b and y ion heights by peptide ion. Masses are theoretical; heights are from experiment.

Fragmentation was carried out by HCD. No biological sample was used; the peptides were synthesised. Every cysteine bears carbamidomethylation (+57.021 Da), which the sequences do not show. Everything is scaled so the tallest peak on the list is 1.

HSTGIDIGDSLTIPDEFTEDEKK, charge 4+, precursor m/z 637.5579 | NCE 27
{147.1128, 0.04} [y1+]
{225.0982, 0.05} [b2+]
{275.2078, 0.03} [y2+]
{306.1428, 0.07} [b6++]
{362.6848, 0.10} [b7++]
{383.1674, 0.08} [b4+]
{391.1956, 0.08} [b8++]
{404.2504, 0.02} [y3+]
{448.7216, 0.02} [y7++]
{492.2251, 0.07} [b10++]
{496.2514, 0.16} [b5+]
{519.2773, 0.01} [y4+]
{551.2736, 0.05} [y14+++]
{611.2784, 1.00} [b6+]
{619.2828, 0.91} [y10++]
{648.3199, 0.02} [y5+]
{675.8248, 0.20} [y11++]
{724.3624, 0.16} [b7+]
{726.3486, 0.38} [y12++]
{749.3676, 0.04} [y6+]
{781.3839, 0.07} [b8+]
{782.8907, 0.17} [y13++]
{826.3941, 0.12} [b16++]
{826.4067, 0.12} [y14++]
{883.9202, 0.08} [y15++]
{896.4108, 0.12} [b9+]
{912.4309, 0.23} [y16++]
{983.4429, 0.11} [b10+]
{1025.4786, 0.03} [y8+]
{1026.4865, 0.02} [y18++]
{1237.5583, 0.47} [y10+]
{1350.6423, 0.02} [y11+]

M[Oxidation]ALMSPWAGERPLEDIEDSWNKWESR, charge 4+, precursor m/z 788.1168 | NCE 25
{175.1190, 0.03} [y1+]
{219.0798, 0.70} [b2+]
{262.1510, 0.13} [y2+]
{332.1638, 0.92} [b3+]
{391.1936, 0.02} [y3+]
{410.2090, 0.01} [y6++]
{463.2043, 0.17} [b4+]
{503.2487, 0.01} [y7++]
{546.7647, 0.13} [y8++]
{550.2364, 0.07} [b5+]
{577.2729, 0.06} [y4+]
{604.2782, 0.05} [y9++]
{668.7994, 0.01} [y10++]
{687.3326, 0.01} [y16+++]
{705.3679, 0.03} [y5+]
{725.3415, 0.07} [y11++]
{749.3539, 0.07} [y18+++]
{819.4108, 0.03} [y6+]
{835.0594, 0.03} [y20+++]
{867.4103, 0.70} [y21+++]
{896.4210, 0.96} [y22+++]
{940.1012, 1.00} [y23+++]
{952.4447, 0.03} [y15++]
{977.7958, 0.53} [y24+++]
{1001.4749, 0.10} [y25+++]
{1005.4901, 0.08} [y7+]
{1030.4952, 0.03} [y16++]
{1123.5272, 0.03} [y18++]
{1159.0458, 0.02} [y19++]
{1300.6118, 0.03} [y21++]

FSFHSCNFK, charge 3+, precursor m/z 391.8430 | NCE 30
{147.1128, 0.27} [y1+]
{235.1077, 0.10} [b2+]
{294.1812, 0.17} [y2+]
{396.6765, 1.00} [y6++]
{408.2242, 0.11} [y3+]
{470.2107, 0.16} [y7++]
{513.7267, 0.35} [y8++]
{568.2548, 0.19} [y4+]
{655.2868, 0.83} [y5+]
{792.3458, 0.39} [y6+]
{880.3406, 0.02} [b7+]

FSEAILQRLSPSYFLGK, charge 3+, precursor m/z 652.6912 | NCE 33
{147.1128, 0.24} [y1+]
{204.1343, 0.81} [y2+]
{235.1077, 0.53} [b2+]
{317.2183, 0.45} [y3+]
{364.1503, 0.19} [b3+]
{406.2211, 0.09} [y7++]
{435.1874, 0.27} [b4+]
{464.2867, 0.25} [y4+]
{473.2613, 0.05} [b8++]
{548.2715, 0.05} [b5+]
{573.3193, 0.03} [b10++]
{584.3297, 0.10} [y10++]
{627.3501, 0.06} [y5+]
{648.3589, 0.24} [y11++]
{665.3617, 0.02} [b12++]
{704.9010, 0.77} [y12++]
{714.3821, 0.08} [y6+]
{761.4431, 0.76} [y13++]
{796.9616, 0.88} [y14++]
{811.4349, 0.39} [y7+]
{861.4828, 0.99} [y15++]
{898.4669, 0.17} [y8+]
{904.9989, 1.00} [y16++]
{945.5153, 0.06} [b8+]
{1011.5510, 0.05} [y9+]
{1058.5994, 0.06} [b9+]
{1492.7794, 0.09} [b13+]

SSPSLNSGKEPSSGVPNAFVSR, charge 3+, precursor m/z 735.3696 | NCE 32
{175.0713, 0.03} [b2+]
{175.1190, 0.05} [y1+]
{262.1510, 0.04} [y2+]
{361.2194, 0.05} [y3+]
{395.7140, 0.38} [y7++]
{472.2402, 0.01} [b5+]
{508.2878, 0.07} [y4+]
{579.3250, 0.12} [y5+]
{586.2831, 0.03} [b6+]
{609.3173, 0.02} [y12++]
{658.3099, 0.06} [b14++]
{673.3151, 0.02} [b7+]
{693.3679, 0.15} [y6+]
{730.3366, 0.02} [b8+]
{766.3968, 0.02} [y15++]
{790.4206, 1.00} [y7+]
{858.4316, 0.03} [b9+]
{866.9343, 0.04} [y17++]
{889.4890, 0.02} [y8+]
{923.4763, 0.03} [y18++]
{946.5105, 0.05} [y9+]
{987.4742, 0.05} [b10+]
{1015.4949, 0.02} [b21++]
{1015.5187, 0.02} [y20++]
{1033.5425, 0.04} [y10+]
{1217.6273, 0.10} [y12+]
{1315.6124, 0.03} [b14+]
{1414.6809, 0.03} [b15+]

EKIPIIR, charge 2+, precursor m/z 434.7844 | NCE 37
{175.1190, 0.16} [y1+]
{249.6736, 0.05} [y4++]
{258.1448, 0.06} [b2+]
{288.2030, 0.05} [y2+]
{306.2156, 0.01} [y5++]
{371.2289, 0.13} [b3+]
{401.2871, 0.05} [y3+]
{498.3398, 1.00} [y4+]
{611.4239, 0.20} [y5+]
{739.5189, 0.01} [y6+]